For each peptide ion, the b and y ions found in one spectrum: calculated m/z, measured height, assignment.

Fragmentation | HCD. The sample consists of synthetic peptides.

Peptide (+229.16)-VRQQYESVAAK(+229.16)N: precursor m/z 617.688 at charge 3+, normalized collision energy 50
[1290.700,80] [b9], [1120.595,102] [b7], [1033.563,239] [b6], [818.493,102] [y6], [741.457,182] [b4], [645.854,136] [b9^2], [632.393,511] [y4], [613.398,636] [b3],
[610.335,216] [b8^2], [560.801,807] [b7^2], [517.285,1000] [b6^2], [490.319,443] [y2], [485.340,580] [b2], [452.764,284] [b5^2], [371.232,409] [b4^2], [329.239,750] [b1],
[307.203,330] [b3^2], [243.174,386] [b2^2], [133.061,170] [y1]

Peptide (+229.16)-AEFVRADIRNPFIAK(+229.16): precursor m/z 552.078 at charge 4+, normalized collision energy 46
[1131.636,10] [b8], [1018.552,40] [b7], [918.561,30] [y6], [879.996,10] [b13^2], [823.454,10] [b12^2], [804.518,120] [y5], [707.465,100] [y4], [701.394,10] [b10^2],
[687.409,40] [y10^2], [676.387,120] [b4], [651.890,20] [y9^2], [644.372,30] [b9^2], [594.377,370] [y8^2], [592.688,20] [y13^3], [587.000,20] [b13^3], [577.318,420] [b3],
[566.322,120] [b8^2], [560.397,470] [y3], [537.835,30] [y7^2], [510.642,10] [y11^3], [509.780,910] [b7^2], [500.282,30] [b11^3], [467.932,50] [b10^3], [458.608,100] [y10^3],
[452.266,30] [b6^2], [447.313,1000] [y2], [430.250,650] [b2], [429.917,170] [b9^3], [416.748,150] [b5^2], [376.276,480] [y1], [301.207,170] [b1]

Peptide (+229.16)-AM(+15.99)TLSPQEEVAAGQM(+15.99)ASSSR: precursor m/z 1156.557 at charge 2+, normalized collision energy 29
[1650.739,400] [y16], [1563.707,800] [y15], [1473.746,200] [b12], [1402.708,200] [b11], [1331.671,200] [b10], [1232.603,200] [b9], [1103.560,400] [b8], [981.442,200] [y10],
[839.368,200] [y8], [749.406,1000] [b5], [662.374,600] [b4], [549.290,200] [b3], [448.243,200] [b2], [301.207,400] [b1]

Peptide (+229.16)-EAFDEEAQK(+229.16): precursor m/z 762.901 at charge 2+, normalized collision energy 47
[1021.468,20] [b7], [950.430,80] [b6], [948.484,10] [y6], [833.457,20] [y5], [821.388,120] [b5], [704.414,30] [y4], [692.345,390] [b4], [577.318,100] [b3],
[575.371,90] [y3], [504.334,90] [y2], [430.250,420] [b2], [376.276,330] [y1], [359.213,1000] [b1]

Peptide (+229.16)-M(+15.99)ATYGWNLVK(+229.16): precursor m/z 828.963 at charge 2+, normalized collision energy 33
[1280.720,154] [y9], [1209.683,154] [y8], [1108.635,231] [y7], [1069.497,77] [b7], [945.572,385] [y6], [888.550,154] [y5], [769.375,77] [b5], [712.354,77] [b4],
[702.471,231] [y4], [588.428,231] [y3], [549.290,154] [b3], [475.344,308] [y2], [448.243,77] [b2], [377.206,231] [b1], [376.276,1000] [y1]